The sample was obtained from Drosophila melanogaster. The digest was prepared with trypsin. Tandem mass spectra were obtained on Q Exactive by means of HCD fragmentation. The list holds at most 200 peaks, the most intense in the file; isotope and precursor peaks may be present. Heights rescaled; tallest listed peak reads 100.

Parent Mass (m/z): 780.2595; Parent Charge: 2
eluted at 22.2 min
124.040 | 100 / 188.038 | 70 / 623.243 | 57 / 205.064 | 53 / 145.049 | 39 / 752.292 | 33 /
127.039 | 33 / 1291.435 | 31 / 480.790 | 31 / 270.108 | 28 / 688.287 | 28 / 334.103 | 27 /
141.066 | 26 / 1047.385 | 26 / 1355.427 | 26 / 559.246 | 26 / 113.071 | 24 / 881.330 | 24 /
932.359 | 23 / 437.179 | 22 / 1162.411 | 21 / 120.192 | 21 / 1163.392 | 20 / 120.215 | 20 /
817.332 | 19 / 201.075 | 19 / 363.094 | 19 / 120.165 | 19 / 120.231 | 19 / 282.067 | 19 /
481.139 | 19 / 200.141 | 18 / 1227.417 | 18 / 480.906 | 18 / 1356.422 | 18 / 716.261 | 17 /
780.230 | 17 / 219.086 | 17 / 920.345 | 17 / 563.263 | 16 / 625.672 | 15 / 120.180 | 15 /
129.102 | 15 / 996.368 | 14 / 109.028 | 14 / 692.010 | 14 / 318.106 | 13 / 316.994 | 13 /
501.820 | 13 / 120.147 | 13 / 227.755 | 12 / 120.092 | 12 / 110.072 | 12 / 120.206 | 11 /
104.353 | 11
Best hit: GM(+15.99)EDDDEEGEM(+15.99)RD
Conf.: confident
Modifications: oxidation on M2 and oxidation on M11; Molecular formula: C56H86N16O32S2; Calculated mass: 1558.5035 Da; Error: +0.6 ppm; Explained intensity: 36%; Cleavages seen: 7 of 12; Protein match: Small nuclear ribonucleoprotein F (SmF, Q24297); Protein positions: 76-88; Neutral mass: 1558.504 Da; Residues whose order the peaks leave open: G1-M2, G9-E10, M11-D13
Fragment matches:
623.243  y5
205.064  b2
752.292  y6
270.108  b3-64
688.287  y6-64
334.103  b3
141.066  b2-64
1047.385  y9-64
1355.427  y11
559.246  y5-64
881.330  y7
932.359  y8-64
437.179  y3
1162.411  y10-64
817.332  y7-64
1356.422  y11 iso1
996.368  y8